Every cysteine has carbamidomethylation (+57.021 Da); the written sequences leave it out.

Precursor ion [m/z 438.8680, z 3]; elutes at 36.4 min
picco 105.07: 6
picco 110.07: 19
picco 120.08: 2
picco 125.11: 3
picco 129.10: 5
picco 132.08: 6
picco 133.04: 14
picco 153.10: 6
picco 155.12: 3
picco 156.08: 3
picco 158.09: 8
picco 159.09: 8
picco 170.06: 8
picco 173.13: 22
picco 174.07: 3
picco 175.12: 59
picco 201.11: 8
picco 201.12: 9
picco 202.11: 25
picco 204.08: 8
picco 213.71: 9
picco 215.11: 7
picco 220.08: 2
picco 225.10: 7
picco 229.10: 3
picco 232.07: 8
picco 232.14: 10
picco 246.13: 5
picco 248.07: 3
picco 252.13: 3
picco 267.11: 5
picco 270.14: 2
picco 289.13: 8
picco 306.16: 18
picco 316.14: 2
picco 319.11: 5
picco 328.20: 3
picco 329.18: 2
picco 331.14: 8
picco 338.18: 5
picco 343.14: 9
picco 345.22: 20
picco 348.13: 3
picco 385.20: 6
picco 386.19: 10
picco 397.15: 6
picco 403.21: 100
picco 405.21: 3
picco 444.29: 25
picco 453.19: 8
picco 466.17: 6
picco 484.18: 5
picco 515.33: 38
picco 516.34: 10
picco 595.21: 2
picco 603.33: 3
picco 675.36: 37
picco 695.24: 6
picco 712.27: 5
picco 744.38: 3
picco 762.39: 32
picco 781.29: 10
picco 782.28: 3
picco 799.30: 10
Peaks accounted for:
175.12  y1 +R
306.16  y2 +M
403.21  y3 +P
202.11  y3²⁺
603.33  y5 +SI
453.19  b3 +WEH
712.27  b6 +SGD
799.30  b7 +S
158.09  y1-NH3
289.13  y2-NH3
385.20  y3-H2O
386.19  y3-NH3
781.29  b7-H2O
201.11  int PM-CO
225.10  int HS
229.10  int PM
267.11  int EH
397.15  int HSGD
110.07  H immonium
159.09  W immonium
Top candidate: WEHSGDSIPMR [firm, 99%]
PTMs: none; Molecular formula: C56H83N17O18S; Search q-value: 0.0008; Protein's organism: Dreissena polymorpha; Precursor neutral mass: 1313.582 Da
Likely co-fragmented peptide: LSCAVIGR [z=2] - b2 201.12, y2 232.14, y3 345.22, y4 444.29, y5 515.33, y6 675.36, y7 762.39

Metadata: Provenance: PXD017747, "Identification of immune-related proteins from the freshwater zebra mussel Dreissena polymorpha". Species: Dreissena polymorpha. Digested with trypsin. Acquisition instrument: Q Exactive HF.